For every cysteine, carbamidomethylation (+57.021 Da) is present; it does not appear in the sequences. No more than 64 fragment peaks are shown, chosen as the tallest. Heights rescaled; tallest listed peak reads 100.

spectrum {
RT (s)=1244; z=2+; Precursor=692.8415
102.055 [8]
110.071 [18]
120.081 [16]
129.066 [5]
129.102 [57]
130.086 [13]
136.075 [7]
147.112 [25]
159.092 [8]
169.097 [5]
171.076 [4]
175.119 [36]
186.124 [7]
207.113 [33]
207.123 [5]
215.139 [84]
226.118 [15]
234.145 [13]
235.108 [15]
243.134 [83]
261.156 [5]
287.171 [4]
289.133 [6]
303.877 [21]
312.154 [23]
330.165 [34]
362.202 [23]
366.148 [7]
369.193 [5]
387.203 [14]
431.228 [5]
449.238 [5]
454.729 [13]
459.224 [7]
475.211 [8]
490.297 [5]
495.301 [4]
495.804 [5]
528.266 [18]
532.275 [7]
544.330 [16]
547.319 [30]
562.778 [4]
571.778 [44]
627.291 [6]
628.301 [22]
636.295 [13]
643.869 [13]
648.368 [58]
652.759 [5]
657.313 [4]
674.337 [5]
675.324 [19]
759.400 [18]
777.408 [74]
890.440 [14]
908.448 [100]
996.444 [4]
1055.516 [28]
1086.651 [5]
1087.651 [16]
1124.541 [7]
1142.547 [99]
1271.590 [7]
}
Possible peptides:
1) LESFMETGKGASK 99%
Modifications: none
Calculated mass: 1383.6704 Da
Matched intensity: 77%
Bonds covered: 11 of 12
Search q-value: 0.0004
Source protein: Interferon-inducible double-stranded RNA-dependent protein kinase activator A (PRKRA, O75569)
Taxon: Homo sapiens
Neutral mass: 1383.668 Da
Peak assignments:
Imm-E: 102.06
Imm-F: 120.08
int(GA): 129.07
y1-H2O: 129.10
y1-NH3: 130.09
y1: 147.11
int(GK): 186.12
int(SF-CO): 207.11
a2: 215.14
y2: 234.15
int(SF): 235.11
b2: 243.13
y3-H2O: 287.17
b3-H2O: 312.15
b3: 330.17
y4: 362.20
int(SFM): 366.15
y9 2+: 454.73
b4-H2O: 459.22
y5: 490.30
y10 2+: 528.27
y6: 547.32
y11-H2O 2+: 562.78
y11 2+: 571.78
y12-H2O 2+: 627.29
y12 2+: 636.30
y7: 648.37
y8-H2O: 759.40
y8: 777.41
y9-H2O: 890.44
y9: 908.45
y10: 1055.52
y11-H2O: 1124.54
y11: 1142.55
y12: 1271.59

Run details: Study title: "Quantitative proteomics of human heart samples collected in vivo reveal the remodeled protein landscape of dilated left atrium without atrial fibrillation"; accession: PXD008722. organism=Homo sapiens. Digest: trypsin. The fragmentation method was HCD, and the measurements were made on Q Exactive.